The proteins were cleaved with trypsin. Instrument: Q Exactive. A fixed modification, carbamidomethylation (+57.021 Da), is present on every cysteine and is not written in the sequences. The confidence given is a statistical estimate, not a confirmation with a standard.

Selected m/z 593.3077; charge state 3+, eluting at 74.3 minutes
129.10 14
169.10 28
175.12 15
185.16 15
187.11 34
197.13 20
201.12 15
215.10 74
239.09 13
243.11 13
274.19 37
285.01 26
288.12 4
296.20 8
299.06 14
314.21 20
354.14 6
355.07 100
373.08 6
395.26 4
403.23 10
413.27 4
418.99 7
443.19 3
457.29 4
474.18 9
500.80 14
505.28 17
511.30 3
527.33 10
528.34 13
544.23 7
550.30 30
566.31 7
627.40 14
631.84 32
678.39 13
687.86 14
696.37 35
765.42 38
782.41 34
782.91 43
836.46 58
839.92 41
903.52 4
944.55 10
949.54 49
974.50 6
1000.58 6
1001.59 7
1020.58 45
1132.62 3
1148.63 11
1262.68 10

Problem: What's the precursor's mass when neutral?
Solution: Neutral mass: 1776.901 Da; formula: (m/z − 1.00728) × 3.

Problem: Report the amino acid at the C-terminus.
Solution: The residue is arginine (R).

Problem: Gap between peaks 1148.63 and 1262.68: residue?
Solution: Gap 114.05: asparagine (N), residue mass 114.04.

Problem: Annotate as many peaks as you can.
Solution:
- 175.12: y1+ +R
- 274.19: y2+ +V
- 403.23: y3+ +E
- 550.30: y4+ +F
- 678.39: y5+ +K
- 765.42: y6+ +S
- 836.46: y7+ +A
- 949.54: y8+ +L
- 1020.58: y9+ +A
- 1148.63: y10+ +Q
- 1262.68: y11+ +N
- 631.84: y11++
- 696.37: y12++ +E
- 782.41: y14++ +AT
- 839.92: y15++ +D
- 215.10: b2+ +VD
- 566.31: y10-NH3++
- 187.11: a2+
- 243.11: int NQ
- 288.12: int DAT
- 443.19: int ENQA
- 782.91: y14++ isotope

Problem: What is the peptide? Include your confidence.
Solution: VDATENQALASKFEVR
Confidence in the match: near certain, 99%
Not ruled out: none